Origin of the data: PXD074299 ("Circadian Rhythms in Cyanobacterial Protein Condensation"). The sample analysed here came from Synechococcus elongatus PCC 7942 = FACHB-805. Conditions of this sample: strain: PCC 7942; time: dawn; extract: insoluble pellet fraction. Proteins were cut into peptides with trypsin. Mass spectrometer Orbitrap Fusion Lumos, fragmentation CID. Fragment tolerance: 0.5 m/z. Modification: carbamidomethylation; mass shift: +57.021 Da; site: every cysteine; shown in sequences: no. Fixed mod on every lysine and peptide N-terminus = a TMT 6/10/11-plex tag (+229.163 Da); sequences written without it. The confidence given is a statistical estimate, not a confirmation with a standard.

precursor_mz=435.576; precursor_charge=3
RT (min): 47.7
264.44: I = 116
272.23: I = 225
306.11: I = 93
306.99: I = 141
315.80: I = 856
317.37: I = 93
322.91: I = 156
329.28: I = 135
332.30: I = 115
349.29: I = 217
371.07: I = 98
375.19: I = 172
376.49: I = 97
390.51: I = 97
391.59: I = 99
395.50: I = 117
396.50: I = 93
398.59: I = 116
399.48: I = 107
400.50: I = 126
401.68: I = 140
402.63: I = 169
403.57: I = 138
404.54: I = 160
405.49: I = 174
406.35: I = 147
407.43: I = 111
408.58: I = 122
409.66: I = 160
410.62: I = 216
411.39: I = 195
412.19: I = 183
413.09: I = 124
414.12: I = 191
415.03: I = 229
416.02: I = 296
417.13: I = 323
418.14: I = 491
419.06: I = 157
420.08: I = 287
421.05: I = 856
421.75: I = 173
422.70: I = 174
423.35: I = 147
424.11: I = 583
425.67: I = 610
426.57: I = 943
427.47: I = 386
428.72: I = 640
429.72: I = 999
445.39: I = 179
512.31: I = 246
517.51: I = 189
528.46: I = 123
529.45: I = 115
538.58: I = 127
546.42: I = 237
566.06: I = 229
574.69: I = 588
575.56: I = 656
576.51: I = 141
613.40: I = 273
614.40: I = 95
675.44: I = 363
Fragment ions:
m/z 272.23: y2
m/z 315.80: y5++
m/z 317.37: b1
m/z 429.72: prec-H2O+++
m/z 445.39: b2
m/z 517.51: b7++
m/z 546.42: b3
m/z 566.06: b8++
m/z 675.44: b4
Peptide: SQTETTRPR - firm
Elemental formula: C50[13C]4H94N17[15N]O19
Calculated monoisotopic mass: 1303.7047 Da
Cleavages seen: 6 of 8
Precursor neutral mass: 1303.706 Da
Stretches of unproven order: T5-R7